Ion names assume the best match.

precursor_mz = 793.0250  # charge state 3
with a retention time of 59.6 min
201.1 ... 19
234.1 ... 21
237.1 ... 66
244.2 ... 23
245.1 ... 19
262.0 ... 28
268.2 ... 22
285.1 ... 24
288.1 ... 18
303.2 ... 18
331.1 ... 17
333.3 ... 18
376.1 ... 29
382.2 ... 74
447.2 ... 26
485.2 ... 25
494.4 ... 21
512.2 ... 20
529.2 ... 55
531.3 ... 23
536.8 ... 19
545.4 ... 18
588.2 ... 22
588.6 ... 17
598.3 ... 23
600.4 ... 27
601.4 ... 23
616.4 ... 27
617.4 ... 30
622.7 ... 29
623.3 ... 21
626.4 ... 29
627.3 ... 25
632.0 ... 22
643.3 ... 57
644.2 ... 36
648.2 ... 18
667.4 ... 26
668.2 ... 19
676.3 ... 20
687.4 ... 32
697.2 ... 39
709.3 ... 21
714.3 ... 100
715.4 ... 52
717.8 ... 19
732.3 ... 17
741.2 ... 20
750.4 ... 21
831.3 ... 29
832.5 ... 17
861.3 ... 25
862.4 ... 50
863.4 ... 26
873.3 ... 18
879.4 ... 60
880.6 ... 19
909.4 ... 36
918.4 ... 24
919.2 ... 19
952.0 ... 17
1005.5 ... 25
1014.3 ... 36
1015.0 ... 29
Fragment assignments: 237.1 y2, 879.4 y8, 303.2 b3, 529.2 b5, 616.4 b6, 687.4 b7, 831.3 b9, 918.4 b10, 1005.5 b11, 676.3 b15 2+, 1014.3 b21 2+, 862.4 y8-NH3, 285.1 b3-H2O, 512.2 b5-NH3, 598.3 b6-H2O, 667.4 b15-H2O 2+, 832.5 b9 13C, 863.4 y8-NH3 13C, 880.6 y8 13C
Best match: SSKPESASGSSTSSAM[+15.9949]PGLNFNAF
Conf.: confident
Modified residues: oxidation on M16; Chemical formula: C99H153N27O39S; Precursor mass error: -0.3 ppm; Share of listed intensity explained: 33%; Bonds covered: 11 of 23; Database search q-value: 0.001; Observed mass: 2376.053 Da; Order taken from the database: S1-K3, P4-E5, S8-G9, T12-A15, P17-F21, A23-F24

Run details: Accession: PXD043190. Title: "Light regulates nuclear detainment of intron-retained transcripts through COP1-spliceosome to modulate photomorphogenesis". The sample was sourced from Arabidopsis thaliana. The peptides come from proteins digested with trypsin. Mass spectrometer: Orbitrap Fusion. Fragmentation method: HCD. Fragment tolerance: 0.5 m/z.